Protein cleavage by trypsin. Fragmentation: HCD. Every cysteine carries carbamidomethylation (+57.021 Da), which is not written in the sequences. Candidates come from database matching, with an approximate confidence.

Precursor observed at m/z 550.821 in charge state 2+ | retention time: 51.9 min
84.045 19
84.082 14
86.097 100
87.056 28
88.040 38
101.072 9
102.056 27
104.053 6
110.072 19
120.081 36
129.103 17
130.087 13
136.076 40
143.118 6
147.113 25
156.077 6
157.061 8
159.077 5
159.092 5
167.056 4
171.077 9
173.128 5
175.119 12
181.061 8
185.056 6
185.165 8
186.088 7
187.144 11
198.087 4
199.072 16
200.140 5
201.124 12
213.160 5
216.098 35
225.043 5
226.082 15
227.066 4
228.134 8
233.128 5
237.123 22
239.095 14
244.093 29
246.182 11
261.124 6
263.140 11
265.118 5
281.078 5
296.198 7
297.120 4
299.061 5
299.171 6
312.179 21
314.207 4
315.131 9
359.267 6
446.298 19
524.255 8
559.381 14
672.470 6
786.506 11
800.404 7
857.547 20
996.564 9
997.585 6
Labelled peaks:
imm E-H2O	84.05
imm K-NH3	84.08
imm L/I	86.10
a1	87.06
imm E	102.06
y1-H2O	129.10
y1-NH3	130.09
y1	147.11
LS-CO internal	173.13
LV-CO internal	185.17
AN internal	186.09
NL-CO internal	200.14
LS internal	201.12
LV internal	213.16
a2	216.10
b2-H2O	226.08
b2-NH3	227.07
NL internal	228.13
b2	244.09
y2	246.18
LLS-H2O internal	296.20
b3-H2O	297.12
ANL internal	299.17
LLS internal	314.21
b3	315.13
y3	359.27
y4	446.30
y5	559.38
y6	672.47
y7	786.51
y8	857.55
Peptide matches:
* NEANLLSLVK	almost certain
PTMs: none | Matched intensity: 57% | Residues the ladder does not order: N1-E2